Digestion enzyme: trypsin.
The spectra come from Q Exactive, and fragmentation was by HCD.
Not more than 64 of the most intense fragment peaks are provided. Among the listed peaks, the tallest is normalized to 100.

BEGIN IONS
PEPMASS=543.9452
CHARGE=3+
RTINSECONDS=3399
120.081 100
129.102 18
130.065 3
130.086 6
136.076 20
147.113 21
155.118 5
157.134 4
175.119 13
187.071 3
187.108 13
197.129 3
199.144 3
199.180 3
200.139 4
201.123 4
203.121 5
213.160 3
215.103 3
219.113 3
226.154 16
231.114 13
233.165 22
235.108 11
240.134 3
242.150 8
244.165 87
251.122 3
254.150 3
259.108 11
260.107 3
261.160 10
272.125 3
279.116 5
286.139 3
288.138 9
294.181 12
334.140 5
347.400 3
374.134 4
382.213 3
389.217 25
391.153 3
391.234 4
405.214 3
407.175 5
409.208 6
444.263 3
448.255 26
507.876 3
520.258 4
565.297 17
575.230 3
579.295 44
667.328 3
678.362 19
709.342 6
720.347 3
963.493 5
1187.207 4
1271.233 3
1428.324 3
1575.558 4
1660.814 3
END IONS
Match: FIQMFADVVMGFPK (99%)
Mass error: +2.6 ppm
Matched intensity: 74%
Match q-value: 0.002
Residues the ladder does not order: F1-I2, A6-V8
Peak annotations: 147.113 is y1, 244.165 is y2, 391.234 is y3, 448.255 is y4, 579.295 is y5, 678.362 is y6, 963.493 is y9, 261.160 is b2, 389.217 is b3, 520.258 is b4, 667.328 is b5, 129.102 is y1-H2O, 130.086 is y1-NH3, 226.154 is y2-H2O, 720.347 is b6-H2O, 233.165 is a2, 187.071 is int(AD), 187.108 is int(DV-CO), 199.144 is int(VV), 203.121 is int(VM-CO), 215.103 is int(DV), 219.113 is int(FA), 231.114 is int(VM), 242.150 is int(IQ), 251.122 is int(MF-CO), 260.107 is int(QM), 279.116 is int(MF), 286.139 is int(ADV), 288.138 is int(VMG), 334.140 is int(FAD), 407.175 is int(QMF), 120.081 is F immonium